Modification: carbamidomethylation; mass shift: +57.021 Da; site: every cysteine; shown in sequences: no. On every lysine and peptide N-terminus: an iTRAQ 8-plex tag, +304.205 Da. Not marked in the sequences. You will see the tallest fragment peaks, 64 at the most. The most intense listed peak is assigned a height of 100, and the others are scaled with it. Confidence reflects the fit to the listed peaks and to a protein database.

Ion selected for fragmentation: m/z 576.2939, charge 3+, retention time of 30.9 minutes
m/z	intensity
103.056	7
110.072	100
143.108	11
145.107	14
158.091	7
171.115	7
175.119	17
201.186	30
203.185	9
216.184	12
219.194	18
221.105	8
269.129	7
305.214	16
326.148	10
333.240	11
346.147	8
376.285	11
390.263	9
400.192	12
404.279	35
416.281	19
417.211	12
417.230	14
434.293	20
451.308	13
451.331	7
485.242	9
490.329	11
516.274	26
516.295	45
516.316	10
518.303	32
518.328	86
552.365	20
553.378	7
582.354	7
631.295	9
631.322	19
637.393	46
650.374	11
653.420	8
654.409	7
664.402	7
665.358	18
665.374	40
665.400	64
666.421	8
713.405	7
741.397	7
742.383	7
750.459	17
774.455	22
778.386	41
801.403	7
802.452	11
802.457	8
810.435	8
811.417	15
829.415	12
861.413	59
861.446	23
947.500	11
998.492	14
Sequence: VNFHM(+15.99)FDVGGQR (confidence 99%)
Monoisotopic mass: 1725.8564 Da; Precursor error: +2.0 ppm; Explained intensity: 46%; Backbone bonds with an ion: 8 of 11; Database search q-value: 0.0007; From protein: G protein subunit alpha L (GNAL, A0ABI7WAI8); Protein positions: 278-289; Species: Felis catus; Order taken from the database: V8-Q11
Fragment assignments: 175.119 [y1+]; 516.295 [y5+]; 631.322 [y6+]; 778.386 [y7+]; 404.279 [b1+]; 518.328 [b2+]; 665.400 [b3+]; 802.452 [b4+]; 158.091 [y1-NH3+]; 400.192 [y4-NH3+]; 998.492 [y9-CH4SO+]; 376.285 [a1+]; 490.329 [a2+]; 637.393 [a3+]; 774.455 [a4+]; 110.072 [imm(H)]; 305.214 [intact tag]

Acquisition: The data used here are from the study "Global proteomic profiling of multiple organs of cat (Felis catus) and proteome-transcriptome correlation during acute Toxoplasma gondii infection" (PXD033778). Organism: Felis catus. Enzyme used for proteolysis: trypsin. Spectra from TripleTOF 5600.